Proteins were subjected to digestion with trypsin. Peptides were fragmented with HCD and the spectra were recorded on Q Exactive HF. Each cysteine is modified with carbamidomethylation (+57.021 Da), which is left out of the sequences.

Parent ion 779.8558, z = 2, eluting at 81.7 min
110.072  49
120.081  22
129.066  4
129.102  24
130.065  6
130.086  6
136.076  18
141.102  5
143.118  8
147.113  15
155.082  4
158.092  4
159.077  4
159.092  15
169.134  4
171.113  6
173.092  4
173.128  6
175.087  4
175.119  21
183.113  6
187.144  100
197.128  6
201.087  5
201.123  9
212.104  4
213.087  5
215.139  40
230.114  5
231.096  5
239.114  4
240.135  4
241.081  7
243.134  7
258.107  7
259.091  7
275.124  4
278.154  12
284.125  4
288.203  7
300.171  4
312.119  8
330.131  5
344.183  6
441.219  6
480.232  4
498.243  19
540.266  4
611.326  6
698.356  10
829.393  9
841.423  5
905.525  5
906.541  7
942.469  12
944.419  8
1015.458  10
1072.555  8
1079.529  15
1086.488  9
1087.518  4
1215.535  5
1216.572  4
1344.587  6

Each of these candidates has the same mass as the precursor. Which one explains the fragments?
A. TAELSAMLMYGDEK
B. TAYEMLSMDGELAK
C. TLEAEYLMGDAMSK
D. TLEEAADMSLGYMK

D, TLEEAADMSLGYMK. Matches (b and y ions) = 2 for A, 2 for B, 6 for C and 14 for D.

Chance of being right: 99%
Peak identities:
m/z 129.10: y1-H2O
m/z 130.09: y1-NH3
m/z 136.08: Imm-Y
m/z 143.12: internal LG-CO
m/z 147.11: y1
m/z 171.11: internal LG
m/z 173.09: internal EA-CO
m/z 173.13: internal SL-CO
m/z 183.11: internal SL-H2O
m/z 187.14: a2
m/z 197.13: b2-H2O
m/z 201.09: internal EA
m/z 201.12: internal SL
m/z 215.14: b2
m/z 231.10: internal EE-CO
m/z 241.08: internal EE-H2O
m/z 243.13: internal LE
m/z 258.11: internal AAD
m/z 259.09: internal EE
m/z 278.15: y2
m/z 312.12: internal EEA-H2O
m/z 330.13: internal EEA
m/z 344.18: b3
m/z 441.22: y3
m/z 480.23: y4-H2O
m/z 498.24: y4
m/z 611.33: y5
m/z 698.36: y6
m/z 829.39: y7
m/z 944.42: y8
m/z 1015.46: y9
m/z 1086.49: y10
m/z 1215.54: y11
m/z 1344.59: y12